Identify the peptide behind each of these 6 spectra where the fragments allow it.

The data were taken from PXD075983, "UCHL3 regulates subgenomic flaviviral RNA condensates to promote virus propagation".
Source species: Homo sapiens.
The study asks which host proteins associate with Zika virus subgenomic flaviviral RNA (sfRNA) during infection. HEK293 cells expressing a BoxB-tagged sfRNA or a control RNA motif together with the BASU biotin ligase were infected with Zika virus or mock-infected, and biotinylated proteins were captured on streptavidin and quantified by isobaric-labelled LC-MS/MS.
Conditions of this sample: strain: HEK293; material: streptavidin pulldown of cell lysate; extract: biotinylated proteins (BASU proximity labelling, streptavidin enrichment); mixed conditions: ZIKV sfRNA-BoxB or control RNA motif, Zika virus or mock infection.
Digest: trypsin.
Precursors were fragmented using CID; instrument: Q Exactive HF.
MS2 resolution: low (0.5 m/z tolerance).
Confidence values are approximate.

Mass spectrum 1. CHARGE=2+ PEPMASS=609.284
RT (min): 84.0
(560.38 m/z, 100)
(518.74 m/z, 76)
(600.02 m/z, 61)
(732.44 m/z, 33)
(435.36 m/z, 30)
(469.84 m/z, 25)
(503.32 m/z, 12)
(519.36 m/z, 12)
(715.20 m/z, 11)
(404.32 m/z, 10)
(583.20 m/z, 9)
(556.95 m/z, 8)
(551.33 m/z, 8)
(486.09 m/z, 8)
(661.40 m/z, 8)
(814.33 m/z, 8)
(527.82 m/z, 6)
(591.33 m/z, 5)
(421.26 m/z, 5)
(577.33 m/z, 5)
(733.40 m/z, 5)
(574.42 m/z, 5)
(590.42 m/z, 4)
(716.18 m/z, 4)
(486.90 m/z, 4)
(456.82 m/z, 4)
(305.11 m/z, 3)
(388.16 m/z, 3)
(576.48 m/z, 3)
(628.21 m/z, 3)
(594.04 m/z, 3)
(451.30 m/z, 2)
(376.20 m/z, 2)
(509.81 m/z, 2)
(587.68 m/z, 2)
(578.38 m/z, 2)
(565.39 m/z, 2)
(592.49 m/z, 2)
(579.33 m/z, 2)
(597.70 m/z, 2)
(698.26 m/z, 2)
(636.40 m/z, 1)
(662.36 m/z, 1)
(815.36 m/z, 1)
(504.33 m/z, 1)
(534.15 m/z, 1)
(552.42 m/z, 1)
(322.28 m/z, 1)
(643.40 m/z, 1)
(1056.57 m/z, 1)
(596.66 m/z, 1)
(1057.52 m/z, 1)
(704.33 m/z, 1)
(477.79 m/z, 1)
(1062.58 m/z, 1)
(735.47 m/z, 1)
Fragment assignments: nothing assigned
Best candidate: unassigned

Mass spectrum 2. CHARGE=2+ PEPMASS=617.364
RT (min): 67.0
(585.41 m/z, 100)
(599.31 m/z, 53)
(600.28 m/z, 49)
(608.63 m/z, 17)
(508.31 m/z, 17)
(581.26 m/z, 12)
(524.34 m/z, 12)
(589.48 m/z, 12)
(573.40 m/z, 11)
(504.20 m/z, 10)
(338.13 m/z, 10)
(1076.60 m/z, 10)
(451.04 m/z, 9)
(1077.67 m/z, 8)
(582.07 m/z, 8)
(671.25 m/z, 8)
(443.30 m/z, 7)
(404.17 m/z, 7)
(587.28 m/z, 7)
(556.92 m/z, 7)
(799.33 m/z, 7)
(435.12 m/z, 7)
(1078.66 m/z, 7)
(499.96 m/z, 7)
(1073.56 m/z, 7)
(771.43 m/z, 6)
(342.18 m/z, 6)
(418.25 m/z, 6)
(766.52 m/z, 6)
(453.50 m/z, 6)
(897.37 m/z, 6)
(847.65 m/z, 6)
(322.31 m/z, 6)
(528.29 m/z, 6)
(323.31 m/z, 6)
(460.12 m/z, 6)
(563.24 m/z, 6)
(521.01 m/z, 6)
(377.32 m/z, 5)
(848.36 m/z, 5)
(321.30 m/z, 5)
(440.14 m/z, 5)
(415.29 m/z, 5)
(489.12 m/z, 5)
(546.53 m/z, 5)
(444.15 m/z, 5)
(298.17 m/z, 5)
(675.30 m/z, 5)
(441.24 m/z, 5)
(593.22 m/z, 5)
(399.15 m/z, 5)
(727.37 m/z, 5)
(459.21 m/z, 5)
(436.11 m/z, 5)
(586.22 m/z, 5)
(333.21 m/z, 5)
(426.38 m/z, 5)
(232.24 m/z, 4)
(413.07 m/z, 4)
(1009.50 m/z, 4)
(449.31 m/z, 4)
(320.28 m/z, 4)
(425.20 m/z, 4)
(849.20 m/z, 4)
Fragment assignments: nothing assigned
Best candidate: not identified

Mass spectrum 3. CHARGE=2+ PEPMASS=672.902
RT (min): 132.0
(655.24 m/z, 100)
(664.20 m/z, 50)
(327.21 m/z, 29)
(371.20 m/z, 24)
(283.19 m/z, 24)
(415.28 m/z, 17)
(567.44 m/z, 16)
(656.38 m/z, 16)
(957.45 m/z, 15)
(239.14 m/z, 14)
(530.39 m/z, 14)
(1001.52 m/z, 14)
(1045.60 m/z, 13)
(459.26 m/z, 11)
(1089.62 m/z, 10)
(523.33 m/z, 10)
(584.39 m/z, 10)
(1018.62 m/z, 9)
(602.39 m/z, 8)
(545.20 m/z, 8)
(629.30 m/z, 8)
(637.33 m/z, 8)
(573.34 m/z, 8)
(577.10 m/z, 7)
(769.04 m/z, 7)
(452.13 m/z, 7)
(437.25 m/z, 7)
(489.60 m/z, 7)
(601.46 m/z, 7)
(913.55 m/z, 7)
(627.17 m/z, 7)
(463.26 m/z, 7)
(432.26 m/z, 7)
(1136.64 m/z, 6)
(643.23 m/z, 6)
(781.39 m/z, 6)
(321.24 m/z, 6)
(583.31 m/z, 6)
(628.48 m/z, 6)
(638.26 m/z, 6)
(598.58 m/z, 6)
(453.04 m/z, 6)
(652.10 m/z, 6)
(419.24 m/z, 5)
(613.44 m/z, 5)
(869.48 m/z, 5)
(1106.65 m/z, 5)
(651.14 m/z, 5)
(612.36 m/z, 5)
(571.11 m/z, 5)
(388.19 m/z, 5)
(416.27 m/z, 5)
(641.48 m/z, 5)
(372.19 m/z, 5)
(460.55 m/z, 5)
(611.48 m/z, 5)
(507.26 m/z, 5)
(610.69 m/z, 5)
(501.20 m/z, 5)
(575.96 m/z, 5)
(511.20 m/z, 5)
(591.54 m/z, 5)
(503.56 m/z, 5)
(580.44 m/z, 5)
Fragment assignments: nothing assigned
Best candidate: unidentified

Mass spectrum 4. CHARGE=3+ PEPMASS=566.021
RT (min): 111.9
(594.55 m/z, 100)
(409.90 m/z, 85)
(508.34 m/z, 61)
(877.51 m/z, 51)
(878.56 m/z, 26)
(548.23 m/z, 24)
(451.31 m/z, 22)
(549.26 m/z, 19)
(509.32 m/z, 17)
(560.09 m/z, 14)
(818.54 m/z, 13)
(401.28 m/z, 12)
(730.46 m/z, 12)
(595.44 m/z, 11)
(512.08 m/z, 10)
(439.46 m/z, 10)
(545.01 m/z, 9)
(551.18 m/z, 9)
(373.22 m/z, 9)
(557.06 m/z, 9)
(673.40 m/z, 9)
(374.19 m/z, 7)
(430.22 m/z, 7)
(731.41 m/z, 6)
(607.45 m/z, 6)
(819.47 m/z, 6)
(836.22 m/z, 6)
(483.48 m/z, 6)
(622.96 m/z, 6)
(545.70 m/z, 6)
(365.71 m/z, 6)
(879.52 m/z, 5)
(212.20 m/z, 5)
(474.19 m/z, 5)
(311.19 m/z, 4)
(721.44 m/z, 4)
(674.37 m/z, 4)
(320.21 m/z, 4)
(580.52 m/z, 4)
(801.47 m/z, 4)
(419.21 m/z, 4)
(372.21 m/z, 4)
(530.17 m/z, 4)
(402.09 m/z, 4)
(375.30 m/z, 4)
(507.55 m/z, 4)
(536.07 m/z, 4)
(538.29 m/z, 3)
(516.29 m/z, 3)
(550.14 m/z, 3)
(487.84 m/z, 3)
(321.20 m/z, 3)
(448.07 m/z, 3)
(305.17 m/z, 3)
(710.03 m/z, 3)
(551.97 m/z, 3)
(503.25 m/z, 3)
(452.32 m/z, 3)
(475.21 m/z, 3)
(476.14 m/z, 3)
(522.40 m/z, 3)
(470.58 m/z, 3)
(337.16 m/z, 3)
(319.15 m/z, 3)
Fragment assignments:
451.31: y(1)+ +K(+304.21)
508.34: y(2)+ +G
607.45: y(3)+ +V
721.44: y(4)+ +N
818.54: y(5)+ +P
409.90: y(5)++
512.08: y(7)++ +GF
673.40: b(4)+
730.46: b(5)+ +G
365.71: b(5)++
877.51: b(6)+ +F
439.46: b(6)++
545.01: b(8)++ +PN
594.55: b(9)++ +V
452.32: y(1)+ M+1
509.32: y(2)+ M+1
674.37: b(4)+ M+1
731.41: b(5)+ M+1
819.47: y(5)+ M+1
878.56: b(6)+ M+1
Best candidate: (+304.21)-VGVIGFPNVGK(+304.21) with an M+1 precursor (prob. 0.90)

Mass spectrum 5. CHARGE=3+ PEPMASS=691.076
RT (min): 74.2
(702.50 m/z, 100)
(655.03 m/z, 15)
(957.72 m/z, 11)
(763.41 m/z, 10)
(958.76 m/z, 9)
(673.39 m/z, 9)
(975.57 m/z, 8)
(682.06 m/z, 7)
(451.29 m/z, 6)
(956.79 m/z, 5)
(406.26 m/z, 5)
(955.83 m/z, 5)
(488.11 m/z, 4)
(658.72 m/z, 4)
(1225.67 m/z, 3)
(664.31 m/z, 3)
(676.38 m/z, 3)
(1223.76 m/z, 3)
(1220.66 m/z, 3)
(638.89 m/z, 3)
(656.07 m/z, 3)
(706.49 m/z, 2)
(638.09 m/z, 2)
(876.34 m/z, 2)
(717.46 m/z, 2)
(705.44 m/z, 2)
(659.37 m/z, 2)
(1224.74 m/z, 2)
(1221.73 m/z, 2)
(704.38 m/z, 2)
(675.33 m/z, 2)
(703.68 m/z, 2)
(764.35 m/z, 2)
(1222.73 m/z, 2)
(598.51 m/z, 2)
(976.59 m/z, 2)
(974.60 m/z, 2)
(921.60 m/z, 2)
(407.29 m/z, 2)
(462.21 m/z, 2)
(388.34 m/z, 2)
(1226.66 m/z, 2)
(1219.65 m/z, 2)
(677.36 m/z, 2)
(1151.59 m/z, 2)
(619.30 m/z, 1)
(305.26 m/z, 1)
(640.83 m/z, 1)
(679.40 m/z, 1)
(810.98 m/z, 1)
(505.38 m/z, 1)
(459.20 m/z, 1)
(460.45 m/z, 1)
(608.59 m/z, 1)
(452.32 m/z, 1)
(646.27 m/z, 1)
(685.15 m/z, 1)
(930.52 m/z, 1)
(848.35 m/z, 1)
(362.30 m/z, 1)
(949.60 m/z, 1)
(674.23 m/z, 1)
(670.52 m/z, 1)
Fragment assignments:
451.29: y(1)+ +K(+304.21)
763.41: y(4)+ +PSQ
876.34: b(5)+
655.03: b(6)++ +K(+304.21)
673.39: b(4)-NH3+
452.32: y(1)+ M+1
674.23: b(4)-NH3+ M+1
764.35: y(4)+ M+1
Best candidate: (+304.21)-AENAWK(+304.21)PSQK(+304.21) (prob. 0.85)

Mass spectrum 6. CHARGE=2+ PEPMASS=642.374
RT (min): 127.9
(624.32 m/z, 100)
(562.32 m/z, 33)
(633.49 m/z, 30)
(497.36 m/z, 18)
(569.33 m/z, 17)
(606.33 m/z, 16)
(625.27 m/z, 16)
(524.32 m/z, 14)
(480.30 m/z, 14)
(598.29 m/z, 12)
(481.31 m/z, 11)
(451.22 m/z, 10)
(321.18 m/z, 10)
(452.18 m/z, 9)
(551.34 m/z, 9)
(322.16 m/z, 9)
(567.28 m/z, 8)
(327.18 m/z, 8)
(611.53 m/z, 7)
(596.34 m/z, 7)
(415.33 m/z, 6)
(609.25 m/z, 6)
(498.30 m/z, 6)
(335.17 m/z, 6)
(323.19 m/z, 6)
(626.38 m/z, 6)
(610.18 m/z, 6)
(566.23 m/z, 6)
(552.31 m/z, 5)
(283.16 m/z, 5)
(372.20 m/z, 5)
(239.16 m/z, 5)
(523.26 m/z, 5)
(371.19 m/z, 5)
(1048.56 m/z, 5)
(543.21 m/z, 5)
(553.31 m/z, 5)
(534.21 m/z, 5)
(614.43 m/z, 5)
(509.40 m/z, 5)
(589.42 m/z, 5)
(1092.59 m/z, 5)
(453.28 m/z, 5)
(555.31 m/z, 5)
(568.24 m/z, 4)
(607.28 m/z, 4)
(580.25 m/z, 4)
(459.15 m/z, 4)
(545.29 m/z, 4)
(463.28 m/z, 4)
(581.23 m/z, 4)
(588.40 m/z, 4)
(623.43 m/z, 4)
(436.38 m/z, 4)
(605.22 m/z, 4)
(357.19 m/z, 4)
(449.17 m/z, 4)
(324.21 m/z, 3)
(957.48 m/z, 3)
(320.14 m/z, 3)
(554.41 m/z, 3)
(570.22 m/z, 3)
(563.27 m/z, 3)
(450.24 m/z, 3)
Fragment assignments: nothing assigned
Best candidate: unknown